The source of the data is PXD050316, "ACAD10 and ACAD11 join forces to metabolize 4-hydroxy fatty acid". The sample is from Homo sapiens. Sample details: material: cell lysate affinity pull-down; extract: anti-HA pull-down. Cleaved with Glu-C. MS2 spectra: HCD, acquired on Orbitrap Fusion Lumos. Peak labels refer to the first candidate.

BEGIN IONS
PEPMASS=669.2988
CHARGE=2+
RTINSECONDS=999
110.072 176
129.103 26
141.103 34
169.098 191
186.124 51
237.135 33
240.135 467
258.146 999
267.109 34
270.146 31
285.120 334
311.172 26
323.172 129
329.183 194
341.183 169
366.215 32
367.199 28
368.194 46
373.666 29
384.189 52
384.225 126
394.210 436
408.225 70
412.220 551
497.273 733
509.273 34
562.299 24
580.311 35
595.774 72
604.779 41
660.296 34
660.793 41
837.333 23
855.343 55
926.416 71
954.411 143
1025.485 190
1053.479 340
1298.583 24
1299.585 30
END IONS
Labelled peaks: 285.120 [y2 +HE], 384.189 [y3 +V], 855.343 [b7], 954.411 [b8 +V], 1053.479 [b9 +V], 595.774 [b10++ +H], 267.109 [y2-H2O], 837.333 [b7-H2O], 926.416 [a8], 1025.485 [a9], 660.296 [prec-H2O++], 660.793 [prec-NH3++], 110.072 [imm H]
Suggested sequence: RNSYSC[+57.0215]SVVHE
Confidence: 90%
Modifications: carbamidomethylation on C6
Precursor mass error: +0.0 ppm
Bonds covered: 4 of 10
Precursor neutral mass: 1336.583 Da
Residues whose order the peaks leave open: R1-S7